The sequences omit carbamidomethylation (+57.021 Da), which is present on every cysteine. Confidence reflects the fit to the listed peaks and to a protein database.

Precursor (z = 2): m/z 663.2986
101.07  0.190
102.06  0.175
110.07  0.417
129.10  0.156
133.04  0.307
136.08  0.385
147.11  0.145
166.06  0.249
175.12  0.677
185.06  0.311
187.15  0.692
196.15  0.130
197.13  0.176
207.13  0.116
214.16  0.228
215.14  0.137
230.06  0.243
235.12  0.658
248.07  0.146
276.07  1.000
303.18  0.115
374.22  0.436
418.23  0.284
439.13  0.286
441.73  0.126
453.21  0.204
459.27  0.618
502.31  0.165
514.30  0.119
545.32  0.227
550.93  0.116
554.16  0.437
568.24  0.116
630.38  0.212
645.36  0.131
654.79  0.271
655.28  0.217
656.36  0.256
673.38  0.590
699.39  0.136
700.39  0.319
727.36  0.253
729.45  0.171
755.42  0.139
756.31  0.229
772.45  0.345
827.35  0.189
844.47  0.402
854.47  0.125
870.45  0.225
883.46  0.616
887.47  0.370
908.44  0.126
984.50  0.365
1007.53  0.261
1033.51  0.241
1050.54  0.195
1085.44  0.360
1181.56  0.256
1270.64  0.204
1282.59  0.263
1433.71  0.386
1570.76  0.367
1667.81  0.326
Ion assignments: 101.07 = imm(Q), 133.04 = a1+, 136.08 = imm(Y), 175.12 = y1+, 248.07 = a2+, 276.07 = b2+, 303.18 = y2+, 374.22 = y3+, 439.13 = b3+, 545.32 = y4+, 554.16 = b4+, 654.79 = precursor-NH3++, 656.36 = y5-NH3+, 673.38 = y5+, 755.42 = y6-NH3+, 772.45 = y6+, 870.45 = y7-NH3+, 887.47 = y7+, 1033.51 = y8-NH3+, 1050.54 = y8+
Suggested sequence: CDYDVQK[Carbamyl]AQR
Certainty: 0.90
Modifications: carbamylation on K7 | Precursor error: -0.3 ppm | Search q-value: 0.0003 | Source protein: ATP-dependent Clp protease ATP-binding subunit ClpX (clpX, A0A7H8UL20) | Taxon: Enterobacter cloacae | Stretches of unproven order: C1-D2

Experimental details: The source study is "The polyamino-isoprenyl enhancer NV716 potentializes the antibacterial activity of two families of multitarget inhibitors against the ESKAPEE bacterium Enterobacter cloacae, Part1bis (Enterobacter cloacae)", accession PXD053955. Organism of origin: Enterobacter cloacae. Recorded for this sample: strain: ATCC 23355; material: cell lysate; extract: streptavidin enrichment of click-labelled proteins. Proteolysis was carried out with trypsin. For these measurements the instrument was Q Exactive Plus. Note that fragments of known charge are reported as if singly charged.